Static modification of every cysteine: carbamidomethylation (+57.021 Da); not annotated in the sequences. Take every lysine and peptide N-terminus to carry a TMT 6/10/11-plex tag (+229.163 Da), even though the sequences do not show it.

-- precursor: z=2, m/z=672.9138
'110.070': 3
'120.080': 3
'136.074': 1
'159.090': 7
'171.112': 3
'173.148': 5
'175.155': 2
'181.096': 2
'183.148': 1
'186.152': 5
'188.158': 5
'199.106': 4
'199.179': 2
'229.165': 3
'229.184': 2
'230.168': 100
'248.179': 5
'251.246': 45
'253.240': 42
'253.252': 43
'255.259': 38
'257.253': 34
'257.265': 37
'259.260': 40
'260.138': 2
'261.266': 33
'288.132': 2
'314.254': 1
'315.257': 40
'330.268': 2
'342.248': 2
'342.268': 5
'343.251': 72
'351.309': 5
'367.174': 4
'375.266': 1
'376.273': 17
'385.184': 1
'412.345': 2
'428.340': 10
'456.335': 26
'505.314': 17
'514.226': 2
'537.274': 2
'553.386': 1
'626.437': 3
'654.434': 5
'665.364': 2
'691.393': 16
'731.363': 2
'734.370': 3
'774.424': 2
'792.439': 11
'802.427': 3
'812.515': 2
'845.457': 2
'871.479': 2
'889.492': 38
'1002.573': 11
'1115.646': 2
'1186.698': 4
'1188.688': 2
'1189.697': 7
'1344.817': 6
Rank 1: LLPTWEK (99%)
PTMs: only the fixed ones
Formula: C59[13C]8H107N11[15N]2O15
Precursor mass error: -6.6 ppm
Bonds covered: 6 of 6
From protein: Inner nuclear membrane protein Man1 (MGAL_10B046346, A0A8B6DTL7)
Residues: 515-521
Organism: Mytilus galloprovincialis
Neutral mass: 1343.813 Da
Order taken from the database: none
Explained peaks:
imm. W	159.090
tag ion	230.168
a1	315.257
b1	343.251
int(PTW-H2O)	367.174
y1	376.273
int(PTW)	385.184
a2	428.340
b2	456.335
y2	505.314
int(PTWE)	514.226
b3	553.386
a4	626.437
b4	654.434
y3	691.393
y4-H2O	774.424
y4	792.439
y5-H2O	871.479
y5	889.492
y6	1002.573
parent	1344.817

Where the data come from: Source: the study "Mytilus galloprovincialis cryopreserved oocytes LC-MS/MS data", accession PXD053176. Sample species: Mytilus galloprovincialis. Protein extraction, acetone precipitation, TCEP reduction, iodoacetamide alkylation, trypsin digestion, TMT10plex labelling, multiplexing and pre-fractionation into 8 fractions; LC-ESI-MS/MS on an LTQ Orbitrap Elite. Conditions of this sample: material: oocytes; multiplexed conditions: seawater control, DMSO 1.5 M, ethylene glycol 1.5 M, each cryoprotectant with flash freezing or monitored slow freezing; fraction: 7. Protease for the digest: trypsin. Analysis was carried out on LTQ Orbitrap Elite.